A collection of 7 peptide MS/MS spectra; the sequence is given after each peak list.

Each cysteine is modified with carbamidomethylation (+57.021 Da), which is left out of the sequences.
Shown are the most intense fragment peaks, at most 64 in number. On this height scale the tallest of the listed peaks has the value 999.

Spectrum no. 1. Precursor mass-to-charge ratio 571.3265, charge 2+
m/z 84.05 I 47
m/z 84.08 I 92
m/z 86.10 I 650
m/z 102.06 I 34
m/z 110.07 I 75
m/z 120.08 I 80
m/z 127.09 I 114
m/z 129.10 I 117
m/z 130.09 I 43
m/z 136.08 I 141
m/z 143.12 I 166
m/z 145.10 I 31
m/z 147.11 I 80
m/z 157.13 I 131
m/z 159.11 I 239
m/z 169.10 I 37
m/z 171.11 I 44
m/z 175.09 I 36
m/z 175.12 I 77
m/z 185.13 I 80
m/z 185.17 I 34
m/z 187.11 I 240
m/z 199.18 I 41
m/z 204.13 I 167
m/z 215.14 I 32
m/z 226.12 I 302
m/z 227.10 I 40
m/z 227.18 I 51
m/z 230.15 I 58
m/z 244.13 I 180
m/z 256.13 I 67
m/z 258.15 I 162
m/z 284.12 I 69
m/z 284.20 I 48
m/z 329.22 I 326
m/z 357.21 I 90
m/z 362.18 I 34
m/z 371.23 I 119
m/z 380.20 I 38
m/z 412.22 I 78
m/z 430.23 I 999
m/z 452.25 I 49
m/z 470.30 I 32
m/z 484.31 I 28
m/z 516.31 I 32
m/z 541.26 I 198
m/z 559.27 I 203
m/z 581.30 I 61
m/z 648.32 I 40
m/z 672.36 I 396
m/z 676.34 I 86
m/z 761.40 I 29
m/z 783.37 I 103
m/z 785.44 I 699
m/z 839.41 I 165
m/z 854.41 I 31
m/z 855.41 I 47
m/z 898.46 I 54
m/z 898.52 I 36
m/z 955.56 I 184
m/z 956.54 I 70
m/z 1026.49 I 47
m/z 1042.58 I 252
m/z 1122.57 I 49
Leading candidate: VSGILLEPEGK (high)
Ions assigned: imm. E-H2O = 84.05; imm. K-NH3 = 84.08; imm. L/I = 86.10; imm. E = 102.06; y1-H2O = 129.10; y1-NH3 = 130.09; internal GI-CO = 143.12; y1 = 147.11; a2 = 159.11; b2-H2O = 169.10; internal GI = 171.11; b2 = 187.11; internal IL-CO = 199.18; y2 = 204.13; b3-H2O = 226.12; internal EP = 227.10; internal IL = 227.18; b3 = 244.13; internal SGI = 258.15; internal PEG = 284.12; internal GIL = 284.20; a4 = 329.22; b4 = 357.21; internal SGIL = 371.23; y4-H2O = 412.22; y4 = 430.23; b5 = 470.30; y5-H2O = 541.26; y5 = 559.27; y6 = 672.36; y7 = 785.44; y8 = 898.52; y10 = 1042.58

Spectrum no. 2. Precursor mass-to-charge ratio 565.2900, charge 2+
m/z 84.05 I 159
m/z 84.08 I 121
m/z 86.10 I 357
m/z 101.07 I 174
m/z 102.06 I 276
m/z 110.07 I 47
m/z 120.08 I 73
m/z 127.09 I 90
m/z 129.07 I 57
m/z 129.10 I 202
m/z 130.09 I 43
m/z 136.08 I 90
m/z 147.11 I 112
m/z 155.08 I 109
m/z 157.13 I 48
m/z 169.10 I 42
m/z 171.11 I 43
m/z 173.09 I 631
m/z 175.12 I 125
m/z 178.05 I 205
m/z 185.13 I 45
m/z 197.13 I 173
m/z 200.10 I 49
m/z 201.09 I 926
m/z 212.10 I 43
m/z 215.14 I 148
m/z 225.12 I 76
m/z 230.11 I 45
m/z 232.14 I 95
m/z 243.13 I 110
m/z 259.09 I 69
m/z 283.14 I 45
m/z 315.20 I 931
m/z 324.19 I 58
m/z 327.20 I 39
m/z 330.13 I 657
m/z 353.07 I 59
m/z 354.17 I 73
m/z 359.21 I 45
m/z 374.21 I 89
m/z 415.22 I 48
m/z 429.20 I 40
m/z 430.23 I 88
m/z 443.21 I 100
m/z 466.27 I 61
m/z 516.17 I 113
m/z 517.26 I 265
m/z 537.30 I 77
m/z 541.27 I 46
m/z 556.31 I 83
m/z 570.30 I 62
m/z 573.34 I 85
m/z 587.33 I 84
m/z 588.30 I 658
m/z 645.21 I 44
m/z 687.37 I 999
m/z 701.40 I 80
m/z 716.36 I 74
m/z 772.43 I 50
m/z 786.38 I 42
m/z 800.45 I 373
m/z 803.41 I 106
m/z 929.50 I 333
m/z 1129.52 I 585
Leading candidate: AEEIVASDPAK (high)
Ions assigned: imm. E-H2O = 84.05; imm. K-NH3 = 84.08; imm. L/I = 86.10; imm. E = 102.06; y1-H2O = 129.10; y1-NH3 = 130.09; y1 = 147.11; internal PA = 169.10; internal VA = 171.11; a2 = 173.09; b2 = 201.09; internal EI-CO = 215.14; internal EI-H2O = 225.12; internal EI = 243.13; internal EE = 259.09; y3 = 315.20; b3 = 330.13; a4 = 415.22; y4 = 430.23; b4 = 443.21; y5 = 517.26; y6 = 588.30; y7 = 687.37; y8 = 800.45; y9 = 929.50

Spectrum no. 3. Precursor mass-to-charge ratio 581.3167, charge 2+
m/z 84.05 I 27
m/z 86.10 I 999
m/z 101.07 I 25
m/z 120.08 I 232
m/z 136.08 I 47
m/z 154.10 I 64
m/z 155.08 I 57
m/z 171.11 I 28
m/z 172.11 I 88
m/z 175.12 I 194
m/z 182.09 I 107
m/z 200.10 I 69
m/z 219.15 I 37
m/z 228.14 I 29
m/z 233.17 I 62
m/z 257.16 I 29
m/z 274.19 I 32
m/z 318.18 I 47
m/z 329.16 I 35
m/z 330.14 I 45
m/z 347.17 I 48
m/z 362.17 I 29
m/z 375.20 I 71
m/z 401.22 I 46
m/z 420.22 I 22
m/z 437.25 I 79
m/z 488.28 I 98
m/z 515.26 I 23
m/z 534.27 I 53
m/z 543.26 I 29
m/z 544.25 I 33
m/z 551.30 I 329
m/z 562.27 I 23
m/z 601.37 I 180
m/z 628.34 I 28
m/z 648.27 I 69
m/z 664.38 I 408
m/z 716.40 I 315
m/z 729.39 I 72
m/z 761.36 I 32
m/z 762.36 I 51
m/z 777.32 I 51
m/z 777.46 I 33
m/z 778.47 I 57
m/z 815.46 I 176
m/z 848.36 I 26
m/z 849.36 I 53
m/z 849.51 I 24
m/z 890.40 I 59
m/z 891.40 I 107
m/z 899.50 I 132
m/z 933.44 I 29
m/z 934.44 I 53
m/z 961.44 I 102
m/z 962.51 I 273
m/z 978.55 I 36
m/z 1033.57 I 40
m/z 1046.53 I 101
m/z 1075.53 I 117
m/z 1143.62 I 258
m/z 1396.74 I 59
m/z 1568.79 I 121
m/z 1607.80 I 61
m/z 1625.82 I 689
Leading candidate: QAFVDLLAER (high)
Ions assigned: imm. E-H2O = 84.05; imm. L/I = 86.10; a1 = 101.07; imm. F = 120.08; a2 = 172.11; y1 = 175.12; b2-H2O = 182.09; b2 = 200.10; internal AFV = 318.18; b3-H2O = 329.16; b3-NH3 = 330.14; b3 = 347.17; internal FVD = 362.17; y3 = 375.20; y4 = 488.28; b5-H2O = 543.26; b5-NH3 = 544.25; y5 = 601.37; y6 = 716.40; y7 = 815.46; y9 = 1033.57

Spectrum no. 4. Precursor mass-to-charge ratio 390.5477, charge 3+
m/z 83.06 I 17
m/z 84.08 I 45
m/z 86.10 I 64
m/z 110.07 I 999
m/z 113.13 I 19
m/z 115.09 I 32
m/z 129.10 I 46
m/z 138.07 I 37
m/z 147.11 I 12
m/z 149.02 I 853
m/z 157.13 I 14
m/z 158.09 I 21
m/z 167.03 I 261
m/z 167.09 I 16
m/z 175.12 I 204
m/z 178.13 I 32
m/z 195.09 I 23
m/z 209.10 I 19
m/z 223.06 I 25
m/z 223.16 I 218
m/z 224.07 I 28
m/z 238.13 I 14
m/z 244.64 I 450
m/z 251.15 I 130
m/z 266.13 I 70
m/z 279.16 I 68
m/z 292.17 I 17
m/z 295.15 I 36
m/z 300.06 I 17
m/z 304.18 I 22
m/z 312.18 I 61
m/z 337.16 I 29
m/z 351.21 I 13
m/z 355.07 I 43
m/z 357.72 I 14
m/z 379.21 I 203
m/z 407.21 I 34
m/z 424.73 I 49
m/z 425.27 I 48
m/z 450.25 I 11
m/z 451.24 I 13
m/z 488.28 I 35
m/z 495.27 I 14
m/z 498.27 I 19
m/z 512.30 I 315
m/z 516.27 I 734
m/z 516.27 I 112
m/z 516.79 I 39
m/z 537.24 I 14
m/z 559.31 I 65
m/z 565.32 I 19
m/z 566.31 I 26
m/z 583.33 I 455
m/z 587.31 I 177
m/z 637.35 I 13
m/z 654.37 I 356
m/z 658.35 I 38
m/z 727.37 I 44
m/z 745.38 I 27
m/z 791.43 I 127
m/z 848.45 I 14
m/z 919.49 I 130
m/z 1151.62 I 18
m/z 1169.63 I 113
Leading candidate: HIAGHAASLHR (high)
Ions assigned: imm. L/I = 86.10; imm. H = 110.07; y1-NH3 = 158.09; internal GH-CO = 167.09; y1 = 175.12; internal GH = 195.09; internal HA = 209.10; a2 = 223.16; b2 = 251.15; internal AGH = 266.13; y5²⁺ = 292.17; y2-NH3 = 295.15; b3-H2O = 304.18; y2 = 312.18; internal AGHA = 337.16; a4 = 351.21; b4 = 379.21; y8²⁺ = 424.73; y3 = 425.27; y9-H2O²⁺ = 451.24; a5 = 488.28; y4-NH3 = 495.27; b10²⁺ = 498.27; y4 = 512.30; b5 = 516.27; y10²⁺ = 516.79; a6 = 559.31; y5-H2O = 565.32; y5-NH3 = 566.31; y5 = 583.33; b6 = 587.31; y6-NH3 = 637.35; y6 = 654.37; b7 = 658.35; b8-H2O = 727.37; b8 = 745.38; y7 = 791.43; y8 = 848.45; y9 = 919.49; prec = 1169.63

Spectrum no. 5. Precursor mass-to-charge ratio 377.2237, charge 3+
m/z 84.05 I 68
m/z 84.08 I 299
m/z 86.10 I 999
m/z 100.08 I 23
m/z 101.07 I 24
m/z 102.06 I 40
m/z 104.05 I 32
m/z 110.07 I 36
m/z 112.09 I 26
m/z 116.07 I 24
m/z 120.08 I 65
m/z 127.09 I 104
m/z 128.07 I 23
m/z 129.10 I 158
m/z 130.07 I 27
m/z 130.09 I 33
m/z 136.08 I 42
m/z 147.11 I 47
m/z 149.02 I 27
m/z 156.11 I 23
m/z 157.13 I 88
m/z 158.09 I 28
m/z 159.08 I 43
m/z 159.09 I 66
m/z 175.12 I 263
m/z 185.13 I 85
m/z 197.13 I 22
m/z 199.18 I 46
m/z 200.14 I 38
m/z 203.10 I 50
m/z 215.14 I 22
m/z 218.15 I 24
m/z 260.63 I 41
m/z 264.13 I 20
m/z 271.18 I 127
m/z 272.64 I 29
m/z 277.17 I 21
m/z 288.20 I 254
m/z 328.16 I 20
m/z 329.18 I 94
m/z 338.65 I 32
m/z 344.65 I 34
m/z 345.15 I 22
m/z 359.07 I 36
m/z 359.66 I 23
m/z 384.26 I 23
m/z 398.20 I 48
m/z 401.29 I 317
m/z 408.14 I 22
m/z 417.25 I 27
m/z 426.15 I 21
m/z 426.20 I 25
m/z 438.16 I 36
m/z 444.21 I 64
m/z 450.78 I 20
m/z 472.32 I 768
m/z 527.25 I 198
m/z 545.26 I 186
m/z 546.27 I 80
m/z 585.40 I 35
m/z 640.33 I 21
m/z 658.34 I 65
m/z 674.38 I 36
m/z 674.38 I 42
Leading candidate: KAEDTLALLR (high)
Ions assigned: imm. E-H2O = 84.05; imm. K-NH3 = 84.08; imm. L/I = 86.10; imm. E = 102.06; imm. R-NH3 = 112.09; internal LA-CO = 157.13; y1-NH3 = 158.09; y1 = 175.12; internal LA = 185.13; internal TL-H2O = 197.13; b2 = 200.14; internal TL = 215.14; b5-H2O²⁺ = 264.13; y2-NH3 = 271.18; y2 = 288.20; b3 = 329.18; y3-NH3 = 384.26; y3 = 401.29; b4-H2O = 426.20; b4 = 444.21; y4 = 472.32; b5-H2O = 527.25; b5 = 545.26; y5 = 585.40; b6-H2O = 640.33; b6 = 658.34

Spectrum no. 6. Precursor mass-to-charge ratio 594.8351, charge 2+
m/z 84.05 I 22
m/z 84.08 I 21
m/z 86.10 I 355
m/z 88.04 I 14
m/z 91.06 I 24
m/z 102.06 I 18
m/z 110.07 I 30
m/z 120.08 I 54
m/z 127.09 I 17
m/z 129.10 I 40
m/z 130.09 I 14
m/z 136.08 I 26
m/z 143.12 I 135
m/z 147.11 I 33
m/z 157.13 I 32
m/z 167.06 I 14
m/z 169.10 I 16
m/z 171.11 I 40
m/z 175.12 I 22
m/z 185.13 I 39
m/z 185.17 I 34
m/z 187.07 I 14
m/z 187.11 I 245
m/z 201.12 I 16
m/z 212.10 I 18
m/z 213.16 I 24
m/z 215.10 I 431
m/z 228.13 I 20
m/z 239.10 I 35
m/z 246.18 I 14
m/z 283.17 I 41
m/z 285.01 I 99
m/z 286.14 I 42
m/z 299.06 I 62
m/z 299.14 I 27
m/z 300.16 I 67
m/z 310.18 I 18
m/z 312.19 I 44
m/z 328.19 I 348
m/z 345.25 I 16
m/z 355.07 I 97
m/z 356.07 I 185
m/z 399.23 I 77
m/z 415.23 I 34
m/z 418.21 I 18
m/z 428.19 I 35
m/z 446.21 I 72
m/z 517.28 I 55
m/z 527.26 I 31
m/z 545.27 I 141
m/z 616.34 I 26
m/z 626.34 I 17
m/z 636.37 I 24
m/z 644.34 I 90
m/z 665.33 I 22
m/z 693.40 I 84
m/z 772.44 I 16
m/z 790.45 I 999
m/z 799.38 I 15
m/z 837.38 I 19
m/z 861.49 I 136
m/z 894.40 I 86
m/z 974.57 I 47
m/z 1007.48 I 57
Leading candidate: DVLAPGGSFVVK (high)
Ions assigned: imm. K-NH3 = 84.08; imm. L/I = 86.10; a1 = 88.04; imm. F = 120.08; y1-H2O = 129.10; y1-NH3 = 130.09; y1 = 147.11; internal LA-CO = 157.13; internal AP = 169.10; internal LA = 185.13; internal VL-CO = 185.17; a2 = 187.11; internal PGG = 212.10; internal VL = 213.16; b2 = 215.10; y2 = 246.18; internal PGGS = 299.14; b3-H2O = 310.18; b3 = 328.19; y3 = 345.25; b4 = 399.23; internal PGGSF = 446.21; internal PGGSFV = 545.27; y6 = 636.37; y7 = 693.40; y8-H2O = 772.44; y8 = 790.45; y9 = 861.49; y10 = 974.57

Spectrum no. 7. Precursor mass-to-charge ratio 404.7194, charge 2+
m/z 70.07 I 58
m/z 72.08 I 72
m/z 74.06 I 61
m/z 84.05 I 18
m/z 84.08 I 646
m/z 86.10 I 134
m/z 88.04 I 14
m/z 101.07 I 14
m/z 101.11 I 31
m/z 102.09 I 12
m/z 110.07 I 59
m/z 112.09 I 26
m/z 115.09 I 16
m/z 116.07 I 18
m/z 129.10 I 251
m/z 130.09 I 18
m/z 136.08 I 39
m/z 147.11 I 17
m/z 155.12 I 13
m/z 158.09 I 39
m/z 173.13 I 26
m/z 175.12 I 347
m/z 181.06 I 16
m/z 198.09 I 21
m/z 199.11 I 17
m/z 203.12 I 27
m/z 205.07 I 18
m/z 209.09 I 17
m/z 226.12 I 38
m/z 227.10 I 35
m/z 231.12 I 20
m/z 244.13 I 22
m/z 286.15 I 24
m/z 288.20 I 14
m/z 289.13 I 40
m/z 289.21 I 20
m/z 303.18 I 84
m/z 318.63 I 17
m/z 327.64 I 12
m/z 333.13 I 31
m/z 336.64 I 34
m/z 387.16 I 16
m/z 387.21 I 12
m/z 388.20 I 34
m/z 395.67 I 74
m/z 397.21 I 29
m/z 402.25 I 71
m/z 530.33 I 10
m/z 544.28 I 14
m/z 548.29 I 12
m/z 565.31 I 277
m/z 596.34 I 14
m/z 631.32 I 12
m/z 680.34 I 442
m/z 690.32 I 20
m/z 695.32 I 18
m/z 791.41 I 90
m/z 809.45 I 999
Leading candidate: KDYVGAR (high)
Ions assigned: imm. V = 72.08; imm. K-NH3 = 84.08; imm. D = 88.04; a1 = 101.11; imm. R-NH3 = 112.09; imm. Y = 136.08; y1-NH3 = 158.09; y1 = 175.12; b2-H2O = 226.12; b2-NH3 = 227.10; b2 = 244.13; y3-NH3 = 286.15; y3 = 303.18; y4 = 402.25; y5-NH3 = 548.29; y5 = 565.31; y6 = 680.34

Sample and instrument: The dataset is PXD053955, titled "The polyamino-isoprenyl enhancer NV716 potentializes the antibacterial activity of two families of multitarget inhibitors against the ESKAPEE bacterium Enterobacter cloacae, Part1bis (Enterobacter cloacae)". Derived from Enterobacter cloacae. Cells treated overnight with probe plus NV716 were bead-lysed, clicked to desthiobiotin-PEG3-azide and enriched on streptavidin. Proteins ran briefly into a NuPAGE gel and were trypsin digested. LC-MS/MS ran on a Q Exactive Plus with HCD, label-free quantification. Digested with trypsin. Instrument: Q Exactive Plus. Multiply charged fragments may be listed at their singly charged m/z, since the data were charge-deconvoluted.